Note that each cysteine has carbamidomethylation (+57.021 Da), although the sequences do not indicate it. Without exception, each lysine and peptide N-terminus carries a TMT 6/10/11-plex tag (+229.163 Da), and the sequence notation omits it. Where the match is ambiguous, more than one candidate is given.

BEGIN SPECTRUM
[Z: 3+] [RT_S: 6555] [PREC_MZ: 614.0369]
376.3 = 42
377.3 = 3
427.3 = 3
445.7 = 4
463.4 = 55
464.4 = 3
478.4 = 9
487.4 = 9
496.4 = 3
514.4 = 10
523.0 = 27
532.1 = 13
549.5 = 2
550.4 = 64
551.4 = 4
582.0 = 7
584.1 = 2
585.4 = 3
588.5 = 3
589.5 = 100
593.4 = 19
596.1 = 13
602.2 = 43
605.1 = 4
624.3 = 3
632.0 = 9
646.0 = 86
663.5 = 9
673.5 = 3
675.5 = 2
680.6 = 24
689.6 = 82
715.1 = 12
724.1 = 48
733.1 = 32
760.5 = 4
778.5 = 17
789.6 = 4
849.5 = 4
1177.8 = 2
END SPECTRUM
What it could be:
#1 HLLPVTTADLSSK (confidence 0.99)
PTMs: only the fixed ones
Precursor mass error: +0.9 ppm
Matched intensity: 84%
Cleavages seen: 8 of 12
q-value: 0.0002
From protein: Solute carrier family 35 member E1 (SLC35E1, Q96K37)
Residues: 346-358
Organism: Homo sapiens
Assigned peaks: y1 (376.3) | y2 (463.4) | y3 (550.4) | y4 (663.5) | y5 (778.5) | y6 (849.5) | y10(2+) (624.3) | b3 (593.4) | b5 (789.6) | b7(2+) (496.4) | b8(2+) (532.1) | b9 (1177.8) | b9(2+) (589.5) | b10(2+) (646.0) | b11(2+) (689.6) | b12(2+) (733.1) | y5-H2O (760.5) | b7-H2O(2+) (487.4) | b8-H2O(2+) (523.0) | b11-H2O(2+) (680.6) | b12-H2O(2+) (724.1) | y1+i (377.3) | y2+i (464.4) | y3+i (551.4)

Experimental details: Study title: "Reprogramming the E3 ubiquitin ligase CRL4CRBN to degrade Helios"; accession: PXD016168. This one is from Homo sapiens. Sample conditions: run type: fraction series; strain: Jurkat; material: cells; health: T-cell acute lymphoblastic leukemia cell line; time: 4 hours; tmt channels: vehicle (DMSO) x3, ALV1 1 µM, ALV2 1 µM; fraction: 20. Proteins were digested with trypsin. Run on Orbitrap Fusion Lumos, fragmented with CID. Fragment masses are of low resolution, good to about 0.5 m/z.